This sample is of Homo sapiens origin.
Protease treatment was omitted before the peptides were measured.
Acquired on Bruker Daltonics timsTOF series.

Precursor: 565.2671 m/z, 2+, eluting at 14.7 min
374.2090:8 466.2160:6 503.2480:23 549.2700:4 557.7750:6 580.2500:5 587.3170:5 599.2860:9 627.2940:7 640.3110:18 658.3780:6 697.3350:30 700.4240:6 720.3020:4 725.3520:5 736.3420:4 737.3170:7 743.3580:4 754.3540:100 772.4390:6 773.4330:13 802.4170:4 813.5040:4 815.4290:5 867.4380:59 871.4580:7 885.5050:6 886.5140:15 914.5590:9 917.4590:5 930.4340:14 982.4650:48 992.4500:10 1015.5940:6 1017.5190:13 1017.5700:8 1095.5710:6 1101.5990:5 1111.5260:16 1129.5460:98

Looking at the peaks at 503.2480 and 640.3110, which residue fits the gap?
The gap equals 137.0630 and corresponds to histidine (H), which has a residue mass of 137.0589.

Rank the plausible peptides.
{"FDLGGHEQAR": "near certain"}

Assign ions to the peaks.
374.2090 = y(3), 503.2480 = y(4), 640.3110 = y(5), 697.3350 = y(6), 754.3540 = y(7), 867.4380 = y(8), 982.4650 = y(9), 627.2940 = b(6), 736.3420 = y(7)-H2O, 737.3170 = y(7)-NH3, 599.2860 = a(6), 1129.5460 = p

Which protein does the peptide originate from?
Small COPII coat GTPase SAR1A (SAR1A, Q9NR31), residues 74 to 83.

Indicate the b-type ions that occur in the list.
b6.